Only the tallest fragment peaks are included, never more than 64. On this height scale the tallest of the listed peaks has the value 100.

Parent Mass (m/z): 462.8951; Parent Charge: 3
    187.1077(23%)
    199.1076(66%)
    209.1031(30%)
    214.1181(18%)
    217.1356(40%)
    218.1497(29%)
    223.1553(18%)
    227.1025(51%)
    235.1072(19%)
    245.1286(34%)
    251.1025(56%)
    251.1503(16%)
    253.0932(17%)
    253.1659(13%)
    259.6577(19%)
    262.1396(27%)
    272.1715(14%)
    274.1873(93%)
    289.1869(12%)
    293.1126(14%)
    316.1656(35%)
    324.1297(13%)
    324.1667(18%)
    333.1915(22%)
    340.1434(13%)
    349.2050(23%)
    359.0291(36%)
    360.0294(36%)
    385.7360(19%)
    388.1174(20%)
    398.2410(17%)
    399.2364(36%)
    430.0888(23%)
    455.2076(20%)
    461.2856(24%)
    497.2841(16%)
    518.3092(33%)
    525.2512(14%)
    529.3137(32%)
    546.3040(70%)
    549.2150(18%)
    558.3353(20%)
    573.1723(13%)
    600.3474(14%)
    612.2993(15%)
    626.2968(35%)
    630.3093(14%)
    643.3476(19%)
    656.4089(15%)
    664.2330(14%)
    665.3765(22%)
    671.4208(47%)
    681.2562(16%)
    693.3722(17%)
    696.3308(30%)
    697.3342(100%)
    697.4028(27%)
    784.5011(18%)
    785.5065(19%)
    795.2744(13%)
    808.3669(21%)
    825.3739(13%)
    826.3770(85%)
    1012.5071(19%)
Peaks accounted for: y2 +AK at 218.1497, y3 +A at 289.1869, b3 +LRE at 399.2364, b4 +F at 546.3040, b5 +F at 693.3722, y6-CH4SO at 630.3093, b2-NH3 at 253.1659, a4 at 518.3092, a5 at 665.3765
Top hit: LREFFEEM[Oxidation]AAK
Assignment confidence: 0.90
Molecular formula: C62H95N15O19S
Calculated monoisotopic mass: 1385.6649 Da
Precursor error: -1.1 ppm
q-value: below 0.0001
Source protein: Divinyl chlorophyllide a 8-vinyl-reductase, chloroplastic (CT0995, Q8KDQ0)
Location: 280-290
Measured neutral mass: 1385.663 Da
Stretches of unproven order: L1-E3, E6-M8, A10-K11

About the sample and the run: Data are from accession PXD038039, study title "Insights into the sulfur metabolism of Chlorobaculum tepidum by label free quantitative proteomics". Organism: Chlorobaculum tepidum TLS. Sample details: material: whole cell lysate; time: 40 hours post incubation. Enzyme used for proteolysis: trypsin. Fragmentation mode: HCD.